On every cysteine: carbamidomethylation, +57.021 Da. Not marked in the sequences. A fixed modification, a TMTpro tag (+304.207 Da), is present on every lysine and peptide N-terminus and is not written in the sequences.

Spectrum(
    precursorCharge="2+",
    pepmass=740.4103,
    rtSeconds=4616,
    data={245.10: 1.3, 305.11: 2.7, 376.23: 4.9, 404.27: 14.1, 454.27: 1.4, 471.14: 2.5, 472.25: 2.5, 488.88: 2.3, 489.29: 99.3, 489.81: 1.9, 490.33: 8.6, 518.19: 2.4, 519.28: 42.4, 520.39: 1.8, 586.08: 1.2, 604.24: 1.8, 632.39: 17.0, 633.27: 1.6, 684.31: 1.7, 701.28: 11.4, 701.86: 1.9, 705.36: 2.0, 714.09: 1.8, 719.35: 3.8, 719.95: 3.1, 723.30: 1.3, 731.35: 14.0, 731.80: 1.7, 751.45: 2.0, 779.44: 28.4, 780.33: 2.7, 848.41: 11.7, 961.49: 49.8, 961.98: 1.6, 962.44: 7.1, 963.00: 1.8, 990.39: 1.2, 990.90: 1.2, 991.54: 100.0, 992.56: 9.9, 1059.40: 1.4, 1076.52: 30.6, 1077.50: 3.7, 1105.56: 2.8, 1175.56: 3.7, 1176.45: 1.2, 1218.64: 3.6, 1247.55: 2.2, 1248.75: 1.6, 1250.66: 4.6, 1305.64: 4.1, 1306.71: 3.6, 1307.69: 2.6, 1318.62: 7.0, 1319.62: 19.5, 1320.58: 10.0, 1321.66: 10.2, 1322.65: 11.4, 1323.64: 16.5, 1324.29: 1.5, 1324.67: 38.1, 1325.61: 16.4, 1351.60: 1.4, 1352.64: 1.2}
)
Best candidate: VDIFPDGGISR
Reliability: 0.99
Runners-up: none
Calculated mass: 1478.8054 Da | Error: +0.4 ppm | Protein match: Probable allantoicase (alc, A0A291QJ86) | Observed mass: 1478.806 Da | Order taken from the database: P5-D6
Peak identities: 489.29 = y5+ | 701.28 = y7+ +PD | 848.41 = y8+ +F | 961.49 = y9+ +I | 1076.52 = y10+ +D | 404.27 = b1+ +V | 519.28 = b2+ +D | 632.39 = b3+ +I | 779.44 = b4+ +F | 991.54 = b6+ +PD | 1105.56 = b8+ +GG | 1218.64 = b9+ +I | 1305.64 = b10+ +S | 471.14 = y5-H2O+ | 376.23 = a1+ | 751.45 = a4+ | 731.35 = p-H2O++ | 520.39 = b2+ isotope | 633.27 = b3+ isotope | 780.33 = b4+ isotope | 992.56 = b6+ isotope | 1077.50 = y10+ isotope | 1306.71 = b10+ isotope

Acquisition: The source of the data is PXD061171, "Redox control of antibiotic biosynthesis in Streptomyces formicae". Sample species: Streptomyces formicae. Recorded for this sample: material: whole-cell biomass; medium: SFM agar; time: 5 days growth. Digested with trypsin. The fragmentation method was CID, and the measurements were made on Orbitrap Eclipse. The fragment scans are low resolution (about ±0.5 m/z).